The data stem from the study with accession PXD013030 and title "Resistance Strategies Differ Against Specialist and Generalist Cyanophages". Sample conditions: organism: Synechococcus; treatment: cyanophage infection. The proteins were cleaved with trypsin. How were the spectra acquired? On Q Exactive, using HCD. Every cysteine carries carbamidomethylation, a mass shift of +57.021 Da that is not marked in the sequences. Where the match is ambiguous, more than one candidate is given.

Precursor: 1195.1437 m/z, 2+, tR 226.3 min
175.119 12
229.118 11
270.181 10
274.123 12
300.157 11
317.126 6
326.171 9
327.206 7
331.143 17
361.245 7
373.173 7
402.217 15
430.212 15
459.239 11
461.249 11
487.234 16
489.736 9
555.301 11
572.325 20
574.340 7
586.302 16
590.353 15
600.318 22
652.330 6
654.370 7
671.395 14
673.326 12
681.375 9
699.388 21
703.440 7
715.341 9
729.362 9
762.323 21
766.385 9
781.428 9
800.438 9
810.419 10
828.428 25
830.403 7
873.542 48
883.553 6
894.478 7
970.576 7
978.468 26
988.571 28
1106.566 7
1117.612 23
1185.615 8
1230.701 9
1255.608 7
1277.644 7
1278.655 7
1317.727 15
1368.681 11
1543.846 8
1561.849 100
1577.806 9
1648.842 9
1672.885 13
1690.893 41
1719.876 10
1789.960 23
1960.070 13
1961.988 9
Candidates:
- LCGVGLVEPFSIEN[+0.9840]GLLTQTLK [99%]
Chemical formula: C107H177N25O34S; Precursor error: +4.9 ppm; Share of listed intensity explained: 68%
Annotated peaks:
175.119 12 none
229.118 11 internal VE
270.181 10 internal VGL
274.123 12 b(2)
300.157 11 none
317.126 6 internal CGV
326.171 9 internal VEP
327.206 7 internal GVGL
331.143 17 b(3)
361.245 7 y(3)
373.173 7 none
402.217 15 a(4)
430.212 15 b(4)
459.239 11 a(5)
461.249 11 none
487.234 16 b(5)
489.736 9 none
555.301 11 none
572.325 20 a(6)
574.340 7 none
586.302 16 none
590.353 15 y(5)
600.318 22 b(6)
652.330 6 none
654.370 7 none
671.395 14 a(7)
673.326 12 none
681.375 9 b(7)-H2O
699.388 21 b(7)
703.440 7 y(6)
715.341 9 none
729.362 9 none
762.323 21 none
766.385 9 none
781.428 9 y(14)++
800.438 9 a(8)
810.419 10 b(8)-H2O
828.428 25 b(8)
830.403 7 none
873.542 48 y(8)
883.553 6 none
894.478 7 none
970.576 7 none
978.468 26 none
988.571 28 y(9)
1106.566 7 none
1117.612 23 y(10)
1185.615 8 none
1230.701 9 y(11)
1255.608 7 none
1277.644 7 none
1278.655 7 none
1317.727 15 y(12)
1368.681 11 none
1543.846 8 y(14)-H2O
1561.849 100 y(14)
1577.806 9 none
1648.842 9 none
1672.885 13 y(15)-H2O
1690.893 41 y(15)
1719.876 10 none
1789.960 23 y(16)
1960.070 13 y(18)
1961.988 9 none